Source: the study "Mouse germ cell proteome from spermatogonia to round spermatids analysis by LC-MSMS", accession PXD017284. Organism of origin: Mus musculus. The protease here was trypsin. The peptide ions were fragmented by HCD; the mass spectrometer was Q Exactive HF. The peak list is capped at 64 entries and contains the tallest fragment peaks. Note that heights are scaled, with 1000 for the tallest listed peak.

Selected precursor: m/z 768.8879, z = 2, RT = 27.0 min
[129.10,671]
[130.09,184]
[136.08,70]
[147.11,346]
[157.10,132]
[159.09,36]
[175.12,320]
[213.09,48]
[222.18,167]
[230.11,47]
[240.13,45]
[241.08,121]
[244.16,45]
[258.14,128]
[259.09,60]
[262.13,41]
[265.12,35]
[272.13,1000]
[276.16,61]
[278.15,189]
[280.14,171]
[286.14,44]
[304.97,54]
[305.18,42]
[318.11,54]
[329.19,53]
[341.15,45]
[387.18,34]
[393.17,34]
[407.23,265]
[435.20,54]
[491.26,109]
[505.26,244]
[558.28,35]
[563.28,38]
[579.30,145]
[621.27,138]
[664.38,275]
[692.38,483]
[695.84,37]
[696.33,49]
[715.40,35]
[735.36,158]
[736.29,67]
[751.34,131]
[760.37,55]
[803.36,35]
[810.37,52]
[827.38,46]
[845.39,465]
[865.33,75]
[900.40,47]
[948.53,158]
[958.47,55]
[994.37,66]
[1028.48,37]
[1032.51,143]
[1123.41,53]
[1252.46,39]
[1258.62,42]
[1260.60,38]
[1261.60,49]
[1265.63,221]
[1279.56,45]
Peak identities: 129.10 (y1-H2O), 130.09 (y1-NH3), 147.11 (y1), 230.11 (internal TQ), 258.14 (y2-H2O), 272.13 (b2), 276.16 (y2), 286.14 (internal N[+0.9840]GL), 387.18 (y3-NH3), 505.26 (y4), 558.28 (b10-H2O^2+), 579.30 (b5), 664.38 (a6), 692.38 (b6), 695.84 (b12^2+), 760.37 (precursor-NH3^2+), 827.38 (y7-H2O), 845.39 (y7), 958.47 (y8), 1032.51 (b9), 1261.60 (b11), 1265.63 (y11)
Likeliest peptide: RN[+0.9840]GLHLPQDTQEK
Confidence: high, 99%
PTMs: deamidation on N2 | Theoretical neutral mass: 1535.7692 Da | Precursor error: -5.2 ppm | Explained intensity: 58% | Protein match: Thimet oligopeptidase (Thop1, Q8C1A5) | Position in protein: 151-163 | Protein's organism: Mus musculus | Order taken from the database: R1-N2, G3-H5, P7-D9, T10-Q11